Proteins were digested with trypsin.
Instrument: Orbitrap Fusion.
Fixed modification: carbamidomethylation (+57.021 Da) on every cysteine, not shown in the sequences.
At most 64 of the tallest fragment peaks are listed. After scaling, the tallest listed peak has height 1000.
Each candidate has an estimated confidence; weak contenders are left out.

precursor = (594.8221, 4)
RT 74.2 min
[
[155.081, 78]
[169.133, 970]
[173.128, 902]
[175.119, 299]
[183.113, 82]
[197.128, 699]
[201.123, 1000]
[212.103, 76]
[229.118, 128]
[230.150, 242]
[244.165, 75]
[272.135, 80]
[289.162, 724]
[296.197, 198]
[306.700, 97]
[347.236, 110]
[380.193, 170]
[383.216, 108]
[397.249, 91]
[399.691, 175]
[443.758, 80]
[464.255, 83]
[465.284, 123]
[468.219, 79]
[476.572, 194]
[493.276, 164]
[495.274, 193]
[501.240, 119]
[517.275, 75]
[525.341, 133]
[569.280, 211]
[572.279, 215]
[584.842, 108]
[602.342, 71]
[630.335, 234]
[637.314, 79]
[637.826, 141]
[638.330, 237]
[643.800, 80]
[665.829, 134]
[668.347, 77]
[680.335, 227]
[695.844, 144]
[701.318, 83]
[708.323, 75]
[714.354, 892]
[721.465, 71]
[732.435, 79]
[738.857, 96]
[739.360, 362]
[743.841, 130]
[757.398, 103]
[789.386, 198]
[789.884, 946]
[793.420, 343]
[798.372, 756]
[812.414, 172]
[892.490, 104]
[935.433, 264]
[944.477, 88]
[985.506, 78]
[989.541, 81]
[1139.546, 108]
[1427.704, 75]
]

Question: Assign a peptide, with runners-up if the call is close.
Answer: {"DLPVVTKPVPGGPAIHPEAPDNR": "99%"}

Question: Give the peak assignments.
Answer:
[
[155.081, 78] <unknown>
[169.133, 970] <unknown>
[173.128, 902] <unknown>
[175.119, 299] <y1+>
[183.113, 82] <unknown>
[197.128, 699] <unknown>
[201.123, 1000] <a2+>
[212.103, 76] <int PGG>
[229.118, 128] <b2+>
[230.150, 242] <unknown>
[244.165, 75] <unknown>
[272.135, 80] <y2-NH3+>
[289.162, 724] <y2+>
[296.197, 198] <int PVV>
[306.700, 97] <unknown>
[347.236, 110] <unknown>
[380.193, 170] <int PGGPA>
[383.216, 108] <unknown>
[397.249, 91] <unknown>
[399.691, 175] <y7++>
[443.758, 80] <unknown>
[464.255, 83] <unknown>
[465.284, 123] <unknown>
[468.219, 79] <y8++>
[476.572, 194] <y14+++>
[493.276, 164] <int PGGPAI>
[495.274, 193] <unknown>
[501.240, 119] <y4+>
[517.275, 75] <unknown>
[525.341, 133] <int PVVTK>
[569.280, 211] <unknown>
[572.279, 215] <y5+>
[584.842, 108] <unknown>
[602.342, 71] <b18+++>
[630.335, 234] <unknown>
[637.314, 79] <y12++>
[637.826, 141] <unknown>
[638.330, 237] <unknown>
[643.800, 80] <unknown>
[665.829, 134] <y13++>
[668.347, 77] <unknown>
[680.335, 227] <unknown>
[695.844, 144] <unknown>
[701.318, 83] <y6+>
[708.323, 75] <unknown>
[714.354, 892] <y14++>
[721.465, 71] <unknown>
[732.435, 79] <unknown>
[738.857, 96] <unknown>
[739.360, 362] <unknown>
[743.841, 130] <unknown>
[757.398, 103] <unknown>
[789.386, 198] <unknown>
[789.884, 946] <unknown>
[793.420, 343] <unknown>
[798.372, 756] <y7+>
[812.414, 172] <y16++>
[892.490, 104] <unknown>
[935.433, 264] <y8+>
[944.477, 88] <unknown>
[985.506, 78] <unknown>
[989.541, 81] <unknown>
[1139.546, 108] <unknown>
[1427.704, 75] <y14+>
]

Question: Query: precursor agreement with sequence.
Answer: Since the calculated m/z is 594.8222, the error works out to -0.2 ppm.

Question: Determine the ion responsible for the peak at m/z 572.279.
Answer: The peak at m/z 572.279 belongs to y5+, i.e. the last 5 residues (APDNR), charge 1+.